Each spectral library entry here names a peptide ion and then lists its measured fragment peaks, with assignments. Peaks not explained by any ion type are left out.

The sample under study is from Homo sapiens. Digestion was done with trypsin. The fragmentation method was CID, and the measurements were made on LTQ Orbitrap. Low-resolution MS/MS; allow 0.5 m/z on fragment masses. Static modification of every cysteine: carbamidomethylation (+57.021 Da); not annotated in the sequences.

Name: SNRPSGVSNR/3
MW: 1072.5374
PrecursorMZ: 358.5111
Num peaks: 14
175.19 3 y1
188.66 11 y3 2+
202.13 3 b2
289.25 6 y2
376.34 100 y3
377.47 4 y3 isotope
427.90 12 y8-H2O 2+
436.96 64 y8 2+
475.34 3 y4
493.93 20 y9 2+
532.35 7 y5
542.32 4 b5
599.39 9 b6
619.54 2 y6
Assignment confidence: very strong